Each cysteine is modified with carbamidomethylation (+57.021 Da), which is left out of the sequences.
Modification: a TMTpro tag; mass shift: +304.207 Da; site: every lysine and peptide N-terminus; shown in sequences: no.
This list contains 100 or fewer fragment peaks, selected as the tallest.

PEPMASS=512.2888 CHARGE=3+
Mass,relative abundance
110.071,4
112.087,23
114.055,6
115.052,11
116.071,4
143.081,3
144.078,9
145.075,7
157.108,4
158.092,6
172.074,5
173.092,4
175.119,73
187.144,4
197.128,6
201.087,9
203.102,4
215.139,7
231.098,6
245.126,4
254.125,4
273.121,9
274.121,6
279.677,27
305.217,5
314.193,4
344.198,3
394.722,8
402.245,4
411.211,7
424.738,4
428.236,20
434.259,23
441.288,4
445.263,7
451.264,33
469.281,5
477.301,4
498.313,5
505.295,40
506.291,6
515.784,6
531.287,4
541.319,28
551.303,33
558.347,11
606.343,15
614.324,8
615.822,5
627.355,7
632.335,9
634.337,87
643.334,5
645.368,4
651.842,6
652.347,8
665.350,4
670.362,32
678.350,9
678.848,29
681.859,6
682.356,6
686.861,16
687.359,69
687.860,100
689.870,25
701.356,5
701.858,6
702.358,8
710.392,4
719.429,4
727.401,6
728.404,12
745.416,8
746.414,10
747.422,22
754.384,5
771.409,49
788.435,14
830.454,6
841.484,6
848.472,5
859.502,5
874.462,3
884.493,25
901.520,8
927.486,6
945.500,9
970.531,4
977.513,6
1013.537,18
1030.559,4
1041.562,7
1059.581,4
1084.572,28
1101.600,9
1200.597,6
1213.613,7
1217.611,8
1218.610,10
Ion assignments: 112.087 -> R-NH3 immonium | 157.108 -> y1-H2O | 158.092 -> y1-NH3 | 173.092 -> AE-CO internal | 175.119 -> y1 | 187.144 -> LT-CO internal | 197.128 -> LT-H2O internal | 201.087 -> AE internal | 203.102 -> TE-CO internal | 215.139 -> LT internal | 231.098 -> TE internal | 279.677 -> y4++ | 305.217 -> intact tag | 314.193 -> y2-NH3 | 344.198 -> y5++ | 394.722 -> y6++ | 428.236 -> y3-NH3 | 434.259 -> b1 | 445.263 -> y3 | 451.264 -> y7++ | 477.301 -> a2 | 505.295 -> b2 | 515.784 -> y8++ | 541.319 -> y4-NH3 | 551.303 -> y9++ | 558.347 -> y4 | 606.343 -> a3 | 634.337 -> b3 | 670.362 -> y5-NH3 | 719.429 -> a4 | 747.422 -> b4 | 771.409 -> y6-NH3 | 788.435 -> y6 | 830.454 -> b5-H2O | 848.472 -> b5 | 884.493 -> y7-NH3 | 901.520 -> y7 | 977.513 -> b6 | 1013.537 -> y8-NH3 | 1030.559 -> y8 | 1084.572 -> y9-NH3 | 1101.600 -> y9
Proposed sequence: EAELTEINRR
Certainty: 0.99
Formula: C58[13C]7H112N18[15N]2O22
Calculated mass: 1533.8436 Da
Bond coverage: 8 of 9
Source protein: 1-phosphatidylinositol 4,5-bisphosphate phosphodiesterase beta-3 (PLCB3, Q01970)
Position in protein: 1118-1127
Species: Homo sapiens
Stretches of unproven order: N8-R9

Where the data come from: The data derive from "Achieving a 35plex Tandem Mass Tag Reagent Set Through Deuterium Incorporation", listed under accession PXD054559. Sampled organism(s): Homo sapiens. The sample: material: cells. Digestion was done with trypsin. Fragmentation technique: HCD.